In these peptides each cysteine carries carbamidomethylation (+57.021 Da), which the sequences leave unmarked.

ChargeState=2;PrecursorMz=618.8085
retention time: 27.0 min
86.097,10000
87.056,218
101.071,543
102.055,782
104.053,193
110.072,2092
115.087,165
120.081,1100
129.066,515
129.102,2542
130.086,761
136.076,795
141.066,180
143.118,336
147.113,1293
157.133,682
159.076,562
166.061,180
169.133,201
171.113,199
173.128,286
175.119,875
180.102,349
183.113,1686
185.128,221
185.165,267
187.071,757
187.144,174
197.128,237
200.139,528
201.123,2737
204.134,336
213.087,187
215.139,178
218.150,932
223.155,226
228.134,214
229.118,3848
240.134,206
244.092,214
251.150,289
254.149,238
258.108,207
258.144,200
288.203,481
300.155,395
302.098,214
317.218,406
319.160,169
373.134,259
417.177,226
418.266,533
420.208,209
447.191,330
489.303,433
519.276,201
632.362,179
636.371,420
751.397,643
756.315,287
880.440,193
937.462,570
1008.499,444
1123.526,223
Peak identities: 147.113 (y1); 218.150 (y2); 317.218 (y3); 418.266 (y4); 489.303 (y5); 636.371 (y6); 751.397 (y7); 880.440 (y8); 937.462 (y9); 1008.499 (y10); 1123.526 (y11); 229.118 (b2); 300.155 (b3); 129.102 (y1-H2O); 130.086 (y1-NH3); 200.139 (y2-H2O); 201.123 (a2); 101.071 (int(AG-CO)); 129.066 (int(AG)); 143.118 (int(VA-CO)); 159.076 (int(DA-CO)); 171.113 (int(VA)); 187.071 (int(DA)); 244.092 (int(DAG)); 258.108 (int(AGE)); 302.098 (int(GED)); 373.134 (int(DAGE)); 86.097 (immonium L/I); 102.055 (immonium E); 120.081 (immonium F)
Best hit: LDAGEDFATVAK
Reliability: 99%
Chemical formula: C54H85N13O20; Matched intensity: 72%; Bonds covered: 11 of 11; Protein: Periplasmic chaperone PpiD (VSAL_I0823, B6EHK8); Measured neutral mass: 1235.602 Da; Order taken from the database: none

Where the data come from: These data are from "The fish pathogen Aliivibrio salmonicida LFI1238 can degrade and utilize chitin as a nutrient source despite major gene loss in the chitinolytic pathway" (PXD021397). The sample was prepared from Aliivibrio salmonicida LFI1238. Experimental condition: strain: LFI1238; medium: minimal medium with 1% beta-chitin as sole carbon source; time: mid-exponential phase. The protein sample was treated with trypsin for digestion. Fragmentation: HCD; instrument: Q Exactive.